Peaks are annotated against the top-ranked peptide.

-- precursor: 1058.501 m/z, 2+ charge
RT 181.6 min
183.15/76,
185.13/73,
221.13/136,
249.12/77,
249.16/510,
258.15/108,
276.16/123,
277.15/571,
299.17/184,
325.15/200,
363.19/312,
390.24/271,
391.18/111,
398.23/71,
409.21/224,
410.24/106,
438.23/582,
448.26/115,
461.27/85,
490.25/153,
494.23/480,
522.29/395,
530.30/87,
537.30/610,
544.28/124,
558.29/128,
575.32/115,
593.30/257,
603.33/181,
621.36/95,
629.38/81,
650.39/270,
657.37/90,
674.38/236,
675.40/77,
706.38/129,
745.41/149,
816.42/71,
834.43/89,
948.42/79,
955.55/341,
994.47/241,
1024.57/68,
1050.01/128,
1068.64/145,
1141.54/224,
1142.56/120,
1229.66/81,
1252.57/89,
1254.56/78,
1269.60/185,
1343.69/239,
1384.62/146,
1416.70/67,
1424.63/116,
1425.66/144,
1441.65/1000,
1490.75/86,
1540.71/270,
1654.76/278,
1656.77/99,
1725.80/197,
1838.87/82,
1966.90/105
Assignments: 185.13: internal LA, 249.16: a2, 258.15: y2-H2O, 276.16: y2, 277.15: b2, 299.17: internal LAN, 363.19: y3, 390.24: b3, 461.27: b4, 494.23: y4, 558.29: b5-NH3, 575.32: b5, 593.30: y5, 657.37: b6-NH3, 674.38: b6, 706.38: y6, 834.43: y7, 994.47: y8, 1141.54: y9, 1252.57: y10-NH3, 1269.60: y10, 1384.62: y11, 1424.63: y12-NH3, 1441.65: y12, 1540.71: y13, 1654.76: y14, 1725.80: y15, 1838.87: y16
Shortlist:
#1 YILANVGDQFC(cam)QLVMSEK isolated at M+1 (probable)
PTMs: carbamidomethylation on C11
Calculated monoisotopic mass: 2114.0176 Da
Bond coverage: 15 of 17
From protein: Lysine-specific demethylase 3B (KDM3B, Q7LBC6)
Taxon: Homo sapiens
Neutral mass: 2114.987 Da (M+1 peak)
Order taken from the database: Y1-I2, E17-K18

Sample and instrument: Origin (species): Homo sapiens. The sample: material: cell lysate tryptic digest; method: 1D RP UHPLC-MS/MS, 240 min gradient. enzyme=trypsin. Precursor fragmentation: HCD.